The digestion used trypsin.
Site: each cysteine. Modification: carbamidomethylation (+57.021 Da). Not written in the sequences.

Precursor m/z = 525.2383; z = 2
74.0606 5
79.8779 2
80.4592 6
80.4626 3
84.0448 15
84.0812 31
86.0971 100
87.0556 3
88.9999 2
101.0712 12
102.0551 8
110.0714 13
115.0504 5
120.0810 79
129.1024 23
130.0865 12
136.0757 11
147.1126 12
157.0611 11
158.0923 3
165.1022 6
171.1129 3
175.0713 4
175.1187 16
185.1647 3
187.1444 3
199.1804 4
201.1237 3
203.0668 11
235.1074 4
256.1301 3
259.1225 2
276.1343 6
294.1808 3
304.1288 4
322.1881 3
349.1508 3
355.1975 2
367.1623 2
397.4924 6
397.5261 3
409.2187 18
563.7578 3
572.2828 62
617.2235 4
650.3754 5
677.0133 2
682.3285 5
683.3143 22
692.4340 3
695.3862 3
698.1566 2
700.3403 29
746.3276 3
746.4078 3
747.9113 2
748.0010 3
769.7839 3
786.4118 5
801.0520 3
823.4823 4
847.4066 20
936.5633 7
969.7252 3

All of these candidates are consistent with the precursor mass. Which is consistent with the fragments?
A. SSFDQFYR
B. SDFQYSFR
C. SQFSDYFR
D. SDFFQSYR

Answer: B
Count the b and y ions that match: 2 for A, 7 for B, 2 for C and 4 for D.

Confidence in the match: 0.99
Matched peaks:
| m/z | ion |
|---|---|
| 120.0810 | immonium F |
| 572.2828 | y4 |
| 700.3403 | y5 |
| 683.3143 | y5-NH3 |
| 847.4066 | y6 |
| 409.2187 | y3 |
| 175.1187 | y1 |
| 84.0448 | immonium Q-NH3 |
| 101.0712 | immonium Q |
| 136.0757 | immonium Y |
| 203.0668 | b2 |
| 276.1343 | int(FQ) |
| 682.3285 | y5-H2O |
| 175.0713 | a2 |
| 235.1074 | int(SF) |
| 158.0923 | y1-NH3 |
| 322.1881 | y2 |